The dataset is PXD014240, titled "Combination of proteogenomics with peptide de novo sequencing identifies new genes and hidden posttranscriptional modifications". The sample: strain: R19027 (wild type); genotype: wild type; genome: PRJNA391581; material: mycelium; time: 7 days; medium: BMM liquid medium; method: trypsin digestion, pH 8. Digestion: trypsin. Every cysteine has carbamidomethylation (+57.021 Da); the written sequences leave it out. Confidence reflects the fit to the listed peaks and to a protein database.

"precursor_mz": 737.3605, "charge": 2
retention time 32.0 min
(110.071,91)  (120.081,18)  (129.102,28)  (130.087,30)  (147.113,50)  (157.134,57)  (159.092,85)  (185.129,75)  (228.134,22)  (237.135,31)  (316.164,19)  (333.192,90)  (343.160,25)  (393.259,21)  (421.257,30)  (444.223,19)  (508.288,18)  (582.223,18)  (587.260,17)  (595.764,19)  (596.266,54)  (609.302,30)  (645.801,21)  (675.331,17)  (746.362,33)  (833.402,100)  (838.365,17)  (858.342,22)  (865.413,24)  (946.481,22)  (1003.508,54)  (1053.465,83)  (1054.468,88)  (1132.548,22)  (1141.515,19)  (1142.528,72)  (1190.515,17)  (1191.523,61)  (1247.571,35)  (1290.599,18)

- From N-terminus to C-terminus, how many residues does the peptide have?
  Residue count: 12.

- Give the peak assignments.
  110.07: Imm-H | 120.08: Imm-F | 129.10: y1-18 | 130.09: y1-17 | 147.11: y1 | 157.13: a2 | 159.09: Imm-W | 185.13: b2 | 237.14: internal VH | 316.16: y2-17 | 333.19: y2 | 393.26: a4 | 421.26: b4 | 444.22: y3-18 | 508.29: b5 | 595.76: y9(2+) | 609.30: y4 | 838.37: y6 | 865.41: b8 | 1053.47: y8 | 1054.47: y8 13C | 1141.52: b10 | 1190.52: y9

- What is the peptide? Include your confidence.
  AIVHSQNDFEWK (99%)
Further peaks fit a co-eluting peptide: INDEGLSAEEAQAK [z=2] - 228.13: b2 | 343.16: b3 | 675.33: y6 | 833.40: y8 | 946.48: y9 | 1003.51: y10 | 1132.55: y11 | 1247.57: y12